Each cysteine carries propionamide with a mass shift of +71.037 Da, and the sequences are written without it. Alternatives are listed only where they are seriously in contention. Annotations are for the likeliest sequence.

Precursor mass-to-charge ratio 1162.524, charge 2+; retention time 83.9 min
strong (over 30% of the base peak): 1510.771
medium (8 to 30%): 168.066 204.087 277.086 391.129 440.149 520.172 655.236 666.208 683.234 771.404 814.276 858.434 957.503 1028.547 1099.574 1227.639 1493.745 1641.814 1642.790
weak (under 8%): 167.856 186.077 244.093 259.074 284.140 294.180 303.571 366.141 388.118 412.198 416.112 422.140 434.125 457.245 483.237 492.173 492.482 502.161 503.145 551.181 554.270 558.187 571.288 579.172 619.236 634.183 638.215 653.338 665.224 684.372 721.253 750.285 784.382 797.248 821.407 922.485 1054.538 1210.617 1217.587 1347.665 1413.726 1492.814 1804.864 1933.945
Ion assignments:
244.093 → b2+
259.074 → internal-EM(ox)-H2O
277.086 → internal-EM(ox)
284.140 → internal-PW
294.180 → y2+
391.129 → b3+
412.198 → internal-PWQ
422.140 → internal-M(ox)EY-H2O
440.149 → internal-M(ox)EY
457.245 → y3+
483.237 → internal-PWQA
492.173 → a4+
502.161 → b4-H2O+
503.145 → b4-NH3+
520.172 → b4+
554.270 → internal-PWQAA
571.288 → y4+
619.236 → b5-CH4SO+
653.338 → internal-PWQAAV
655.236 → a5+
665.224 → b5-H2O+
666.208 → b5-NH3+
683.234 → b5+
684.372 → y5+
771.404 → y6+
797.248 → b6-NH3+
814.276 → b6+
821.407 → y14++
858.434 → y7+
957.503 → y8+
1028.547 → y9+
1099.574 → y10+
1210.617 → y11-NH3+
1227.639 → y11+
1413.726 → y12+
1493.745 → y13-NH3+
1510.771 → y13+
1641.814 → y14+
1804.864 → y15+
Top hit: NEM(ox)EYMPWQAAVSSLNYFK (confidence 0.99)
Mods: oxidation on M3; Monoisotopic mass: 2323.0289 Da; Matched intensity: 79%; Bonds covered: 16 of 18; Organism: Bos taurus; Measured neutral mass: 2323.033 Da

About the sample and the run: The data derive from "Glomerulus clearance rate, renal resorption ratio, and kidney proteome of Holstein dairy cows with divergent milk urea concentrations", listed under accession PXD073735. This one is from Bos taurus. The sample: strain: German Holstein; material: kidney cortex and medulla; medium: total mixed ration, 15% crude protein. Proteins were cut into peptides with trypsin. MS used: Q Exactive HF.